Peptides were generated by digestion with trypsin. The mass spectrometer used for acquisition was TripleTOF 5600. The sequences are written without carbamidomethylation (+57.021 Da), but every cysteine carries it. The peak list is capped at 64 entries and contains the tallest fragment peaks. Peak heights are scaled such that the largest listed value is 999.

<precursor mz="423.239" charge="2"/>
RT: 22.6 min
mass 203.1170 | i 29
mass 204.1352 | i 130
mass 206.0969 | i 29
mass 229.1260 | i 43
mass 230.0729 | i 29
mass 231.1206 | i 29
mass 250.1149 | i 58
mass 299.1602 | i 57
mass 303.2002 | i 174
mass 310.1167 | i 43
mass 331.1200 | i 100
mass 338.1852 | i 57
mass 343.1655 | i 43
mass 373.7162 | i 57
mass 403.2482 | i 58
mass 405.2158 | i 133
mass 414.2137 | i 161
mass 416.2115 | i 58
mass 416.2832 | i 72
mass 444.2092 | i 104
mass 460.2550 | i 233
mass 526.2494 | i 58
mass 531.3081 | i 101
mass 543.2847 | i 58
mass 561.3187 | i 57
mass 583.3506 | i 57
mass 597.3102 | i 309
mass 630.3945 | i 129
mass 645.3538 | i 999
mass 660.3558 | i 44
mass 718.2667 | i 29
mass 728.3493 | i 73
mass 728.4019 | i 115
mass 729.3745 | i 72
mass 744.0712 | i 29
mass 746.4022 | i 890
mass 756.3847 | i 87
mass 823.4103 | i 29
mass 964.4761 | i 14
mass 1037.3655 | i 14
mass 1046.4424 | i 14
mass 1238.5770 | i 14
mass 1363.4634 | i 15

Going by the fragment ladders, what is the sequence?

The neutral mass calculated from the precursor m/z 423.239 and charge 2+ is 844.463 Da.

In the y series, reading runs from the C-terminus and begins at water plus a proton (19.018):
y2 204.1352: +185.1174 = maybe G + K; order not shown
y3 303.2002: +99.0650 = V
y4 416.2832: +113.0830 = L/I
y5 531.3081: +115.0249 = D
y6 645.3538: +114.0457 = N
y7 746.4022: +101.0484 = T
Gap between the last y ion and the whole peptide (MH+): 99.07 = V

The steps fix VTNDLV[gap 185.1174], where a mass stands for residues that they leave open. Mass does not tell L from I, so L stands for either.

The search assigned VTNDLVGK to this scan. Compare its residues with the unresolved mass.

- GK: calculated 185.116, observed 185.1174
The peptide's calculated mass is 844.465 Da.

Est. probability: 99%
Peak annotations: 204.1352 y2 | 303.2002 y3 | 416.2832 y4 | 444.2092 internal TNDL | 526.2494 b5-NH3 | 531.3081 y5 | 543.2847 b5 | 645.3538 y6 | 728.4019 y7-H2O | 729.3745 y7-NH3 | 746.4022 y7